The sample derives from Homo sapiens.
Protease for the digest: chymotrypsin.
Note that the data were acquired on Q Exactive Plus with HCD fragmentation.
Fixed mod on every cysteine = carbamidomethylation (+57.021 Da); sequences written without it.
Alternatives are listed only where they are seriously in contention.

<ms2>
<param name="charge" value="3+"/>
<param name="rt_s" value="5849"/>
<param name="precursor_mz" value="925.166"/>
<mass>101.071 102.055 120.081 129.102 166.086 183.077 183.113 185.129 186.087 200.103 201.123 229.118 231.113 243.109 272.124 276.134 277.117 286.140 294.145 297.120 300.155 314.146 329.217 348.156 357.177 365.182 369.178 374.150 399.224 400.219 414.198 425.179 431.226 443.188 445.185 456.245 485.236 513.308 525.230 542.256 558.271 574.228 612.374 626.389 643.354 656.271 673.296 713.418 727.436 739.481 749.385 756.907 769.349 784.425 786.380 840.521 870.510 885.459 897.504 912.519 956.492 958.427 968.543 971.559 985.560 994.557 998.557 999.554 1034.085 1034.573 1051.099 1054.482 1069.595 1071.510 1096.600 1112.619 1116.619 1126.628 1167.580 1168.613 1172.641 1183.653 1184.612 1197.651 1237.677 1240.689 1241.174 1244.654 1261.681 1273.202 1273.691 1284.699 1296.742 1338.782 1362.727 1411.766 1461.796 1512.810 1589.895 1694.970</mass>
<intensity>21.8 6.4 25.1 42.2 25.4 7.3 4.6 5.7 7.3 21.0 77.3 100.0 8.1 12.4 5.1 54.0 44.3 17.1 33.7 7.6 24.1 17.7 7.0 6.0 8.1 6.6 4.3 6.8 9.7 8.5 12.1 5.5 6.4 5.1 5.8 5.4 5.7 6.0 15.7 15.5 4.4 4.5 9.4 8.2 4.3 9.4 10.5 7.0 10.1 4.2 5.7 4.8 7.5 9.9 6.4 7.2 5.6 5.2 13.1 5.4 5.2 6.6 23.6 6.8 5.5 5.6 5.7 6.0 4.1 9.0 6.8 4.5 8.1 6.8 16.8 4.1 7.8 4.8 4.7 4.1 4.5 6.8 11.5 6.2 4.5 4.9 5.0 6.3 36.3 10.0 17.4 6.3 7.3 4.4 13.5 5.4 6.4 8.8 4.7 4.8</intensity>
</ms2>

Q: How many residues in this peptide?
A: It has 26 residues.

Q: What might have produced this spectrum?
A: VEANQMLGDLIKVTPSSKIVGDLAQF
Certainty: 99%
Could also be: none in contention

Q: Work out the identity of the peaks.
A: 101.071 imm Q | 102.055 imm E | 120.081 imm F | 166.086 y1 | 185.129 int LA | 186.087 int AN | 200.103 int AQ | 201.123 a2 | 229.118 b2 | 243.109 int NQ | 272.124 int PSS | 276.134 y2-H2O | 277.117 y2-NH3 | 286.140 int LGD | 294.145 y2 | 300.155 b3 | 314.146 int ANQ | 329.217 int KVT | 348.156 y3-NH3 | 357.177 int GDLA | 365.182 y3 | 374.150 int NQM | 399.224 int LGDL | 400.219 int PSSK | 414.198 b4 | 443.188 int EANQ | 445.185 int ANQM | 525.230 b5-NH3 | 542.256 b5 | 612.374 int PSSKIV | 656.271 b6-NH3 | 673.296 b6 | 749.385 y7 | 756.907 b14^2 | 769.349 b7-NH3 | 786.380 b7 | 958.427 b9 | 985.560 y19-H2O^2 | 994.557 y19^2 | 1051.099 y20^2 | 1054.482 b10-NH3 | 1071.510 b10 | 1116.619 y21^2 | 1167.580 b11-NH3 | 1237.677 y23^2 | 1244.654 y12-NH3 | 1261.681 y12 | 1362.727 y13 | 1411.766 b13 | 1461.796 y14 | 1512.810 b14 | 1589.895 y15

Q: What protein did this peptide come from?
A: Pyruvate carboxylase, mitochondrial (PC, P11498), residues 895 to 920.

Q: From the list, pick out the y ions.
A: y1, y2, y3, y7, y12, y13, y14, y15, y19, y20, y21 and y23.

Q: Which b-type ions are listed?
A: b2, b3, b4, b5, b6, b7, b9, b10, b13 and b14.

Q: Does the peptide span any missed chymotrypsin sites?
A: Count: 3. Location: after L7, L10 and L23.